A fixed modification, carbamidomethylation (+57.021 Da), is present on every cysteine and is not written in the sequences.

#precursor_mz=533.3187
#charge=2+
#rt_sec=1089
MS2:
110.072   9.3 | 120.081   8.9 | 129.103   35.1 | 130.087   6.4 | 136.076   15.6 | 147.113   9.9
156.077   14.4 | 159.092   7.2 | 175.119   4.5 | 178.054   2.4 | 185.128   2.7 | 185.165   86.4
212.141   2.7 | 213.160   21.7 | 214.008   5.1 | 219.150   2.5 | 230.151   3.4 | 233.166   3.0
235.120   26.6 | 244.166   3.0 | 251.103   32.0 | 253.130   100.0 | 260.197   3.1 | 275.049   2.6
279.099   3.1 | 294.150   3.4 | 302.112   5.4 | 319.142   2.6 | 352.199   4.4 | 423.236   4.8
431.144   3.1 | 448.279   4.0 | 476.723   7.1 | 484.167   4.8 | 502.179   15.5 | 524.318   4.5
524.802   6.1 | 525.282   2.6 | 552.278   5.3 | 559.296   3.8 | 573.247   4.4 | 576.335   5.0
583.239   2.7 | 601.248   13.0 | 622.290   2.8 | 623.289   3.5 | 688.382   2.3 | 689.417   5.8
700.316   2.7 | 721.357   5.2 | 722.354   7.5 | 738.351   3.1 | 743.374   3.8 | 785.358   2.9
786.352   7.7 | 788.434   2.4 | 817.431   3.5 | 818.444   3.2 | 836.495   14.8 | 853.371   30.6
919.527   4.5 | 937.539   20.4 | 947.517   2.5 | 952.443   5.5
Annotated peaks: y1 at 147.113 | y2 at 260.197 | y4 at 448.279 | y5 at 576.335 | y6 at 689.417 | y7 at 836.495 | y8 at 937.539 | b2 at 230.151 | b8 at 919.527 | y1-H2O at 129.103 | y1-NH3 at 130.087 | b2-H2O at 212.141 | b7-H2O at 788.434 | precursor-H2O^2 at 524.318 | precursor-NH3^2 at 524.802 | F immonium at 120.081
Sequence: KTFIQSTIK
Conf.: 99%
Modifications: none | Elemental formula: C49H84N12O14 | Intensity explained: 21% | Cleavages seen: 7 of 8 | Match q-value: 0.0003 | Observed mass: 1064.623 Da | Order not shown by the fragments: S6-T7

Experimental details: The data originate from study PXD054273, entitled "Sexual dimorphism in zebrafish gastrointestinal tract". The sample was prepared from Danio rerio. Conditions of this sample: material: gastrointestinal tract. Protease used: trypsin. Fragmentation was carried out by HCD, with Q Exactive HF as the instrument.